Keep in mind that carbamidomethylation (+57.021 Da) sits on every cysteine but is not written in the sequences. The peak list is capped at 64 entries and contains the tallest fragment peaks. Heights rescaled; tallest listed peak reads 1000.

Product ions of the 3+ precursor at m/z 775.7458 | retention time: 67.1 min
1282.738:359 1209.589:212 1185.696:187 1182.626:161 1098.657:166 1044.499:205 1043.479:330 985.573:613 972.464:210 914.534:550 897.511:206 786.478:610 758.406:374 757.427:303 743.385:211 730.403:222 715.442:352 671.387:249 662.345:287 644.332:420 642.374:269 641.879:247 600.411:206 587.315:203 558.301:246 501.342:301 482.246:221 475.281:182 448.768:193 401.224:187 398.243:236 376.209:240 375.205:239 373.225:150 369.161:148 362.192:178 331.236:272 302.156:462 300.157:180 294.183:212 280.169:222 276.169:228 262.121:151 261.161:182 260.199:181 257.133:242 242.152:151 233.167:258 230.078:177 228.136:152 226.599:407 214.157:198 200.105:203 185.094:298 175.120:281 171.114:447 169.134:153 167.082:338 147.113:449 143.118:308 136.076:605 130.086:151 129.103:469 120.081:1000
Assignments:
147.113  y1 +K
260.199  y2 +L
331.236  y3 +A
501.342  y5 +GI
600.411  y6 +V
715.442  y7 +D
786.478  y8 +A
914.534  y9 +Q
985.573  y10 +A
1098.657  y11 +L
1185.696  y12 +S
1282.738  y13 +P
641.879  y13++
171.114  b2 +VA
302.156  b3 +M
401.224  b4 +V
743.385  b8
972.464  b10 +ND
1043.479  b11 +A
129.103  y1-H2O
130.086  y1-NH3
897.511  y9-NH3
448.768  y9-H2O++
143.118  a2
230.078  int(GDG)
242.152  int(GIA)
642.374  y13++ M+1
ID: VAMVGDGINDAPSLAQADVGIALK
Conf.: high
Modifications: none
Mass error: +4.7 ppm

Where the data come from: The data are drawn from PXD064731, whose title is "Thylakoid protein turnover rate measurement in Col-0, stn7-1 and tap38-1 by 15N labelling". Sample species: Arabidopsis thaliana. Conditions of this sample: strain: Col-0; genotype: wild type; treatment: 15N metabolic labelling. Cleavage enzyme: trypsin. Acquisition details: instrument Orbitrap Exploris 240, fragmentation HCD.